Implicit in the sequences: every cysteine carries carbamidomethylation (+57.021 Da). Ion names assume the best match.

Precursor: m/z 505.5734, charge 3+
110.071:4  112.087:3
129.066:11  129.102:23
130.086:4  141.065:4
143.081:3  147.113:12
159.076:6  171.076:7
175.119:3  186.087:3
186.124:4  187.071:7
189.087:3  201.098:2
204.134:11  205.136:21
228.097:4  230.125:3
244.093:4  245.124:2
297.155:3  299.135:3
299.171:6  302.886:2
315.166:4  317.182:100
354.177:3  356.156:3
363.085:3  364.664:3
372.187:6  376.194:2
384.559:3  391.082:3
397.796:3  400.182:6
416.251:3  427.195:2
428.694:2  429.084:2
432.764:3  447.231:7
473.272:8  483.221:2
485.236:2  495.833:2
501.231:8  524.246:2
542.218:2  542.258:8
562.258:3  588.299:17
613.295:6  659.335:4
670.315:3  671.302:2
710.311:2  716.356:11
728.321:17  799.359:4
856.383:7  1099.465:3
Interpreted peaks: int GA = 129.066 | y1-H2O = 129.102 | y1-NH3 = 130.086 | int P(ox)G-CO = 143.081 | y1 = 147.113 | a2 = 159.076 | int P(ox)G = 171.076 | int GGA = 186.087 | y2-H2O = 186.124 | b2 = 187.071 | y2 = 204.134 | int P(ox)GG = 228.097 | int GAD = 244.093 | b3-H2O = 297.155 | int P(ox)GGA = 299.135 | y3-H2O = 299.171 | b3 = 315.166 | y3 = 317.182 | b4-H2O = 354.177 | int P(ox)GGAG = 356.156 | b8 2+ = 364.664 | b4 = 372.187 | b9 2+ = 400.182 | y4 = 416.251 | int P(ox)GGAGA = 427.195 | b10 2+ = 428.694 | y5 = 473.272 | b5-H2O = 483.221 | b5 = 501.231 | y6 = 588.299 | y7 = 659.335 | b7 = 671.302 | b8-H2O = 710.311 | y8 = 716.356 | b8 = 728.321 | b9 = 799.359 | b10 = 856.383 | b13 = 1099.465
Ranking:
1) GEKGEP(ox)GGAGADGVP(ox)GK | likely

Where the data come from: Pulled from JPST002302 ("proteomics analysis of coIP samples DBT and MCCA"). Organism(s): Mus musculus. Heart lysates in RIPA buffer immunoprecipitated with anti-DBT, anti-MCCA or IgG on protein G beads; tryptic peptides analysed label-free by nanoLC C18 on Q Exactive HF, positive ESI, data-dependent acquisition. The peptides come from proteins digested with trypsin. Fragmentation was done with HCD.